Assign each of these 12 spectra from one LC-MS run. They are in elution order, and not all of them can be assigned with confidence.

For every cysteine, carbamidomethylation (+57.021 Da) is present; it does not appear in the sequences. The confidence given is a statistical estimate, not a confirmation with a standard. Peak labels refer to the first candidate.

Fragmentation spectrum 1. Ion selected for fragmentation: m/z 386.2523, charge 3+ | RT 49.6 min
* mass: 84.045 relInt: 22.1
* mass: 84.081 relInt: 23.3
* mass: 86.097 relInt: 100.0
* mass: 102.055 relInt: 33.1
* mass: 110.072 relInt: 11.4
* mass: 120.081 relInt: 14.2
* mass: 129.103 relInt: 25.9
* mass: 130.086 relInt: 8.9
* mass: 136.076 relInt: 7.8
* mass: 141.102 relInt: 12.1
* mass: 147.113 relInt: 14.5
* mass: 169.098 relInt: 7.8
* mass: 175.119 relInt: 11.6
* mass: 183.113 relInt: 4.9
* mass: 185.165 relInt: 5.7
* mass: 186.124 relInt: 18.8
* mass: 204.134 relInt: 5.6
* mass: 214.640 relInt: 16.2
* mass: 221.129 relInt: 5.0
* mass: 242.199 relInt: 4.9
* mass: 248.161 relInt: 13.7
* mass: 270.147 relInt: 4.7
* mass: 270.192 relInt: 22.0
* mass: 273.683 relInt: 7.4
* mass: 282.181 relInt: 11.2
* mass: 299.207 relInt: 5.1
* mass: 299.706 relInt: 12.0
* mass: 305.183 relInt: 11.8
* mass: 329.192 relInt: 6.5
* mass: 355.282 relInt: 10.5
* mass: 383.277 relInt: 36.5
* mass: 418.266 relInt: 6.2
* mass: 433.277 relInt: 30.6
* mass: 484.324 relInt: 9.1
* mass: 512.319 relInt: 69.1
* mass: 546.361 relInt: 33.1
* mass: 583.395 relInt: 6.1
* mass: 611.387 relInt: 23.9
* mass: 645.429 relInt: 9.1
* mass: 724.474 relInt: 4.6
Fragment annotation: no ion series assigned
Best match: unidentified

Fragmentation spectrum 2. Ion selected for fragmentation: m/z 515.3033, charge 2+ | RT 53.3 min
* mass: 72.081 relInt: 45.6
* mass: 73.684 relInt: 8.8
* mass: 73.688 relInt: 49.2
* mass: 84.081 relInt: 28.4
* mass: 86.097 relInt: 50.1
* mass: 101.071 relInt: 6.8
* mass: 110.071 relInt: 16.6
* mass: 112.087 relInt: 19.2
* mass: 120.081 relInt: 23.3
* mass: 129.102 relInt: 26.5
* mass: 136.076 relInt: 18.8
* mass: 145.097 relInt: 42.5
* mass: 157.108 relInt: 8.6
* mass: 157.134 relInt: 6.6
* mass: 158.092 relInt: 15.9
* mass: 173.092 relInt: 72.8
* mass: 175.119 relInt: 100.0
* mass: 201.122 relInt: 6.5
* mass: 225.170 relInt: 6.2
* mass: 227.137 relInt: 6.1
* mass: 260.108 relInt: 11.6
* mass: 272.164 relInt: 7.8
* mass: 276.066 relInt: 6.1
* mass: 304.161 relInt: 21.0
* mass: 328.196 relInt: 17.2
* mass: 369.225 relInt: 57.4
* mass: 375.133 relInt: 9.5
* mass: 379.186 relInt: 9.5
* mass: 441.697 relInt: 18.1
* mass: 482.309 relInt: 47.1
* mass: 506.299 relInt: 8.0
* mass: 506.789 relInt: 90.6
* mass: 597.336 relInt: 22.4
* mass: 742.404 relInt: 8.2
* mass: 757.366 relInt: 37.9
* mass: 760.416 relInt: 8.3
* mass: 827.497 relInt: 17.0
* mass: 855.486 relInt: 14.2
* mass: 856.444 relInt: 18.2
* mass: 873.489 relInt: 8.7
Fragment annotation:
immonium V	72.08
immonium L/I	86.10
immonium R-NH3	112.09
y1-H2O	157.11
y1-NH3	158.09
y1	175.12
y3-NH3	328.20
precursor-H2O^2	506.30
precursor-NH3^2	506.79
b7	742.40
y7	760.42
a8	827.50
b8	855.49
Best match: RLNMAVGLR (prob. 0.85); alternatively something unlisted (prob. 0.15)
Probably mixed in: TAVCDIPPR, charge 2, m/z 514.76; its peaks: b2 173.09, y3 369.23, y4 482.31, y5 597.34, y6 757.37

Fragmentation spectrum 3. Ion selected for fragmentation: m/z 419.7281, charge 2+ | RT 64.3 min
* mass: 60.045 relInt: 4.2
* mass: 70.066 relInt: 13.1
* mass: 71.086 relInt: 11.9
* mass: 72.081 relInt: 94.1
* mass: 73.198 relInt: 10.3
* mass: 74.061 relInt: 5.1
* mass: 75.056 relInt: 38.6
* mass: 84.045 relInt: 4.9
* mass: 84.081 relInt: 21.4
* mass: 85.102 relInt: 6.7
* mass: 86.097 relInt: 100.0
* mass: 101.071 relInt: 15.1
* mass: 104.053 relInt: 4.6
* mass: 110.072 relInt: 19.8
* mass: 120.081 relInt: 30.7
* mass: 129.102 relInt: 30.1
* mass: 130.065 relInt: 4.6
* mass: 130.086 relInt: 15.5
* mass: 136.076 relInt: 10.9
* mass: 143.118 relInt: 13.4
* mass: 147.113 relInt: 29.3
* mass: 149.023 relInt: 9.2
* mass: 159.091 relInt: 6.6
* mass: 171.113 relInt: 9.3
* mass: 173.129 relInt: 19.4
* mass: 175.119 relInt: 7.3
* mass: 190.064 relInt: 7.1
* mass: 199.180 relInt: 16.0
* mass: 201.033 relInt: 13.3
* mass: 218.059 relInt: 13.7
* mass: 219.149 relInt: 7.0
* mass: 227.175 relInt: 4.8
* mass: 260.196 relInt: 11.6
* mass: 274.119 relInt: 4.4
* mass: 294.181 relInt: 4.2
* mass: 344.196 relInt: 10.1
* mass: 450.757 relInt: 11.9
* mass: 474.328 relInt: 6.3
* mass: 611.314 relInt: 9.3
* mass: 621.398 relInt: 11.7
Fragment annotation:
immonium T	74.06
immonium K-NH3	84.08
immonium L/I	86.10
immonium F	120.08
y1-H2O	129.10
y1-NH3	130.09
y1	147.11
a2	190.06
b2	218.06
y2	260.20
y4	474.33
y5	621.40
Best match: GCFTIIK (prob. 0.60); alternatively something unlisted (prob. 0.40)

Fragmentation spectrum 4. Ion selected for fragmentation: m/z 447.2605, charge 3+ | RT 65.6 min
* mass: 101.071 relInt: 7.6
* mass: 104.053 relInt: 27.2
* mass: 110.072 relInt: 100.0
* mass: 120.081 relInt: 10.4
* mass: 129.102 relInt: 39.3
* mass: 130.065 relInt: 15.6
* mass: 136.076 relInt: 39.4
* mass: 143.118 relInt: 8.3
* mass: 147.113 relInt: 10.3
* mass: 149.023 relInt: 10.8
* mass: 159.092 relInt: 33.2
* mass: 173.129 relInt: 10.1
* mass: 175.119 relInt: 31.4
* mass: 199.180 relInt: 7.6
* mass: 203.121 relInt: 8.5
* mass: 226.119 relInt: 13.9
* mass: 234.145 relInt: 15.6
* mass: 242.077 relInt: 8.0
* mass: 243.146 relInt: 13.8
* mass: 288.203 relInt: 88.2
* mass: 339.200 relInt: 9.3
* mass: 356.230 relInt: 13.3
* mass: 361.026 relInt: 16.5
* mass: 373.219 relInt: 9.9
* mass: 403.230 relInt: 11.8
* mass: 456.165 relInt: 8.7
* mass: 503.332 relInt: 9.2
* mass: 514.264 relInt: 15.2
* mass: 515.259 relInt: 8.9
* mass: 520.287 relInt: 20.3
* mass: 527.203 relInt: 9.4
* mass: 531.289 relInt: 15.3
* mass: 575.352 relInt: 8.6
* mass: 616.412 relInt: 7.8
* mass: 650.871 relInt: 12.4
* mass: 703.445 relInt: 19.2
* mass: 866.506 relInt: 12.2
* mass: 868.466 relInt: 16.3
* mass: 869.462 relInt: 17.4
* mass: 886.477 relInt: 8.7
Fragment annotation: no ion series assigned
Best match: no reliable match

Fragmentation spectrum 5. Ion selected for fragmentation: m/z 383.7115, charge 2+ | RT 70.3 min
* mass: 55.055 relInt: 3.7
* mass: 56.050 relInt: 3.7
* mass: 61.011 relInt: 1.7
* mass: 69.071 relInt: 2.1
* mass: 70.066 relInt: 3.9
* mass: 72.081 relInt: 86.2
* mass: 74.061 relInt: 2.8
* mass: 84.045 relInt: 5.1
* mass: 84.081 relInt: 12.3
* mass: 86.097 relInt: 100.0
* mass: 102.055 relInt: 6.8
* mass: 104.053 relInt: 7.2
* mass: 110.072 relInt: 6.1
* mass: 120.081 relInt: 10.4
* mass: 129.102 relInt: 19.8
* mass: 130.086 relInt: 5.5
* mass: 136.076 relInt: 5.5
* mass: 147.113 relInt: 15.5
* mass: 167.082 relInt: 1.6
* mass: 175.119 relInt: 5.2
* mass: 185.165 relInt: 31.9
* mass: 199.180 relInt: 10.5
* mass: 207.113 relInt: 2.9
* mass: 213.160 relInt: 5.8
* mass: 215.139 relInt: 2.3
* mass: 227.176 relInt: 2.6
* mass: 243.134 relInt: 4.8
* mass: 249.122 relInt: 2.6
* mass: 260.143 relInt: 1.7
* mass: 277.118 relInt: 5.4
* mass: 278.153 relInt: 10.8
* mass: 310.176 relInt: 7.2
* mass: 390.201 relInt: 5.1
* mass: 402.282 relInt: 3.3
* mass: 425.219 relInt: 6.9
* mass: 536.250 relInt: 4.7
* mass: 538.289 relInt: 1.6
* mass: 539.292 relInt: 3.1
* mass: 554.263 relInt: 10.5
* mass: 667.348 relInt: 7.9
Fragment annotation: no ion series assigned
Best match: no confident match

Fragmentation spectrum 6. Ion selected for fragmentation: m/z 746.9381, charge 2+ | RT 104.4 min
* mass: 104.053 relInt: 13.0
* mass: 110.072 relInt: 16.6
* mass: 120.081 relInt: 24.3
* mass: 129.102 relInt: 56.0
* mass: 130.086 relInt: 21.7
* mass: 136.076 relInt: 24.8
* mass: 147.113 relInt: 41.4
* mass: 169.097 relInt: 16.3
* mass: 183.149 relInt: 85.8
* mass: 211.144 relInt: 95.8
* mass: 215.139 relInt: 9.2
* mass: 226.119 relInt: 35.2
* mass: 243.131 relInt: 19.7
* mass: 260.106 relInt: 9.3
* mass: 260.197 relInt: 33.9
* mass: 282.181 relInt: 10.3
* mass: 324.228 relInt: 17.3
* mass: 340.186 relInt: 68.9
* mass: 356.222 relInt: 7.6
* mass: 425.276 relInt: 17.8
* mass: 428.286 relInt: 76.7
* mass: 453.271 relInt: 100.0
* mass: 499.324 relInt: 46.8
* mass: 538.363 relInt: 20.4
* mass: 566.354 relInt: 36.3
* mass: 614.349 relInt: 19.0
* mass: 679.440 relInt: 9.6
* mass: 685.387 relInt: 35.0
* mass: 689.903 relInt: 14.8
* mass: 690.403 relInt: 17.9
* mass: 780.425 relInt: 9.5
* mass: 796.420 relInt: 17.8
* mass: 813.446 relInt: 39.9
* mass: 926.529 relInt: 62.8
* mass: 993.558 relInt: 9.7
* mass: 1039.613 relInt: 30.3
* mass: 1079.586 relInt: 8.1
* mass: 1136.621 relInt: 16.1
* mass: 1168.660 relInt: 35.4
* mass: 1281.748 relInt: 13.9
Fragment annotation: no ion series assigned
Best match: no peptide assigned

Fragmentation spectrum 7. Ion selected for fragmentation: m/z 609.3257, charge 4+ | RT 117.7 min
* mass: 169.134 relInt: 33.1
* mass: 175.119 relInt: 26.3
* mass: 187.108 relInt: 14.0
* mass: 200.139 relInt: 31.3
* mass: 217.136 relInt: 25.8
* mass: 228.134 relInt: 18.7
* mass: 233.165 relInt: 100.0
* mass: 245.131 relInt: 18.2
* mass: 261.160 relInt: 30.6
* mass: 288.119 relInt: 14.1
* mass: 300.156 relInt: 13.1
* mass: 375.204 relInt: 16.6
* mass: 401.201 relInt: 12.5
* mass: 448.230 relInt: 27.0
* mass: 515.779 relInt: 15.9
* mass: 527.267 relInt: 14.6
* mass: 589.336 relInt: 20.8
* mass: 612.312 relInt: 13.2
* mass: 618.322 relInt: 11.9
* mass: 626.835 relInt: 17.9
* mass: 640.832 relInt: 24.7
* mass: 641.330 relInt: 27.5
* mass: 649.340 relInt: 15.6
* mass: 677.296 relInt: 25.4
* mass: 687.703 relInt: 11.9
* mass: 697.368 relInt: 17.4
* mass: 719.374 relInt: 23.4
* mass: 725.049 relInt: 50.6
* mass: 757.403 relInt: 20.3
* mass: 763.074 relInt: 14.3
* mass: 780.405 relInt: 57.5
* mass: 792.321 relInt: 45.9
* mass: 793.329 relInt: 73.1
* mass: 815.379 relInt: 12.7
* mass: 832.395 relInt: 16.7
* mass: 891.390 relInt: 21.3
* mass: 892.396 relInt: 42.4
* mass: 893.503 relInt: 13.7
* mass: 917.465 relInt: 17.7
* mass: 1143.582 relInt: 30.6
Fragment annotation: no ion series assigned
Best match: unassigned

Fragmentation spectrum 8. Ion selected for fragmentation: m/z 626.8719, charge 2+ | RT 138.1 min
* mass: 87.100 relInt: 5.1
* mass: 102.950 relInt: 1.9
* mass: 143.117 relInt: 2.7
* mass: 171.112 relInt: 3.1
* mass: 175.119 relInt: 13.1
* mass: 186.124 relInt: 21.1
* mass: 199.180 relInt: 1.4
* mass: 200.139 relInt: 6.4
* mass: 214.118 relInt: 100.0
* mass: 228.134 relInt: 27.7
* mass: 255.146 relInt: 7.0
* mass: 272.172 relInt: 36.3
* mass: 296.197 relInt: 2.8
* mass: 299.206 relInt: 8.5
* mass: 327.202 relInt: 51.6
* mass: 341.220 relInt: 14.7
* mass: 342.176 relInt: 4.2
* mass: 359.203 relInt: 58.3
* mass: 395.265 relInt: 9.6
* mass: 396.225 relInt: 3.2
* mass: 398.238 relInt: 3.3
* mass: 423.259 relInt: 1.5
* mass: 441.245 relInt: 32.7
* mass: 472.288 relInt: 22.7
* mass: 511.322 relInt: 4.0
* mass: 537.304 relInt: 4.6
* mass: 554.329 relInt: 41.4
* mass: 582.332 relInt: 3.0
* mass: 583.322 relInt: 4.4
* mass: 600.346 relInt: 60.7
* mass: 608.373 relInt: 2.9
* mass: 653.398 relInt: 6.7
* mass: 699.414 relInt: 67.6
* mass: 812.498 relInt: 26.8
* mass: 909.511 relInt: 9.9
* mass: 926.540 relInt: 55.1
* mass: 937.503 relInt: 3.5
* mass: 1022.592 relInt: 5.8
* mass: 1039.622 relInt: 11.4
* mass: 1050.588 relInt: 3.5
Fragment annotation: no ion series assigned
Best match: no reliable match

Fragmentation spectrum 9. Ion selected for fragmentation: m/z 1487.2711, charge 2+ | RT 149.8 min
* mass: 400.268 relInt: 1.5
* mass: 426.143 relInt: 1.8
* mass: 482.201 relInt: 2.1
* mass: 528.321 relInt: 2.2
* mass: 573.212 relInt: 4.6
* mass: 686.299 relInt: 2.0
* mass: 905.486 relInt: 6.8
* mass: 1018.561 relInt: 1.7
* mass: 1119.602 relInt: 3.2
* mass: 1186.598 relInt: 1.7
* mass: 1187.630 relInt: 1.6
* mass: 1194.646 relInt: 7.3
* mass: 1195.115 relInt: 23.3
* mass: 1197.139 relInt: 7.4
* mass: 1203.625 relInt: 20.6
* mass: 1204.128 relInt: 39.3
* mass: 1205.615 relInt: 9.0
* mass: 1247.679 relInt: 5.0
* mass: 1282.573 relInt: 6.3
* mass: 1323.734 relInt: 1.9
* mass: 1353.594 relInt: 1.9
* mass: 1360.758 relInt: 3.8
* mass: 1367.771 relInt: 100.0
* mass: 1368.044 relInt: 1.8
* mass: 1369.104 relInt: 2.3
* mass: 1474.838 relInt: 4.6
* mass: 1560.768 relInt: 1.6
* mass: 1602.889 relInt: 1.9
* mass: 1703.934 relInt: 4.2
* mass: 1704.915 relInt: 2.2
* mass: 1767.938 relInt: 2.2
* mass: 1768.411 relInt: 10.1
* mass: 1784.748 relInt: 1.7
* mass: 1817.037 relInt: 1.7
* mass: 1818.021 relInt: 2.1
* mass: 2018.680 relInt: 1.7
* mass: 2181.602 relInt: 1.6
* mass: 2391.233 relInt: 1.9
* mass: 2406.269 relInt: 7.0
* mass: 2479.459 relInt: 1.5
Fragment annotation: no ion series assigned
Best match: not identified

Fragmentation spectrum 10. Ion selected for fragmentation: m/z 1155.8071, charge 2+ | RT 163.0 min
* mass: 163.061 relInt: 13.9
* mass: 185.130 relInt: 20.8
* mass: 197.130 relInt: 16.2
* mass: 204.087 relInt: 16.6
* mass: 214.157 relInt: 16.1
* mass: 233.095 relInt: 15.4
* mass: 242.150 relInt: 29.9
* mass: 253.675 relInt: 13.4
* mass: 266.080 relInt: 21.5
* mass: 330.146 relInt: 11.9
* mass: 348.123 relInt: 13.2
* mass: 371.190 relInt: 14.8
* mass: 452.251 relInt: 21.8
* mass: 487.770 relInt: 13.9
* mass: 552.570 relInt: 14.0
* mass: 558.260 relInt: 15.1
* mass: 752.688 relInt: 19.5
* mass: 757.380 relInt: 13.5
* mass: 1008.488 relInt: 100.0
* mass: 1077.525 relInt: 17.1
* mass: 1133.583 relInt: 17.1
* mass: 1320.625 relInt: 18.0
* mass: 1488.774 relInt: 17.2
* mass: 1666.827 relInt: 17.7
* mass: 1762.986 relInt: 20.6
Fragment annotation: no ion series assigned
Best match: no peptide assigned

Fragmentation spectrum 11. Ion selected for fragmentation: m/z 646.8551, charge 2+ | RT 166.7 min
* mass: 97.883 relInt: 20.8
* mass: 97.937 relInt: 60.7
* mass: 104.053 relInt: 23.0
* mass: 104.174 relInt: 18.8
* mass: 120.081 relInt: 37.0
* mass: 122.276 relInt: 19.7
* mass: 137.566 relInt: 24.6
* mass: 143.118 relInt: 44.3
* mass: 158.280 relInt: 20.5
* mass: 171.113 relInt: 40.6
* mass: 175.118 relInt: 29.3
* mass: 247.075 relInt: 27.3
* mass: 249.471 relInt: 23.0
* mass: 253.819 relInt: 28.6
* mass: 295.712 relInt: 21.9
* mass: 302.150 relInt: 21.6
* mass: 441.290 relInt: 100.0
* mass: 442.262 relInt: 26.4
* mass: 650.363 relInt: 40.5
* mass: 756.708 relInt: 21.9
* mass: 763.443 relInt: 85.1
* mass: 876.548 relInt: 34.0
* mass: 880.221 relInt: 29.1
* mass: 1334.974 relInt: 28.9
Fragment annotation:
immonium M	104.05
immonium F	120.08
a2	143.12
b2	171.11
y1	175.12
b3	302.15
internal-IISQ	442.26
y5	650.36
y6	763.44
Best match: GIMDIISQIFR (prob. 0.90)

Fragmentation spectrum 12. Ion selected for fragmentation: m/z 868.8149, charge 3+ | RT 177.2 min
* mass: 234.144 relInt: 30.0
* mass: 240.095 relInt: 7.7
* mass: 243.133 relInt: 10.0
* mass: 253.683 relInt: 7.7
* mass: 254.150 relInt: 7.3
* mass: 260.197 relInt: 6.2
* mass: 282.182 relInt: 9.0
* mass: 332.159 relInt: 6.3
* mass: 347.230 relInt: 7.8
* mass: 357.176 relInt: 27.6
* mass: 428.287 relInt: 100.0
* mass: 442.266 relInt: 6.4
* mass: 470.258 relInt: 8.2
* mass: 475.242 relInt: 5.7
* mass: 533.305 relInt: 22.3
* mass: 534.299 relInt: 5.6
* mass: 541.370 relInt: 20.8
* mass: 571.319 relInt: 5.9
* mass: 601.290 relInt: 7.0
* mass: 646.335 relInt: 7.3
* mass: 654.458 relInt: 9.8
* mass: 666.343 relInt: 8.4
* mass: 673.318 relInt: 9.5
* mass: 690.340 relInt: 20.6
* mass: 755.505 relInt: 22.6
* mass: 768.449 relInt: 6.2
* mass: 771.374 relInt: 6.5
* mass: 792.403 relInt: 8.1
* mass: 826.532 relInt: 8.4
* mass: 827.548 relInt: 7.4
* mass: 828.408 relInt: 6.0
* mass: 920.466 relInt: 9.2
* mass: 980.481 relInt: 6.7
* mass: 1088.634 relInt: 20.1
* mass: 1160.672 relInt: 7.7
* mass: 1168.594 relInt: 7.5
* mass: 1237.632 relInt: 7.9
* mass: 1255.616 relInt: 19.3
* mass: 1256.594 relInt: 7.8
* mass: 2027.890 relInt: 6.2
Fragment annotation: no ion series assigned
Best match: not identified

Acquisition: The analysed material came from Nematostella vectensis. Proteins were digested with trypsin. The instrument in this experiment was Q Exactive; ions were fragmented by HCD.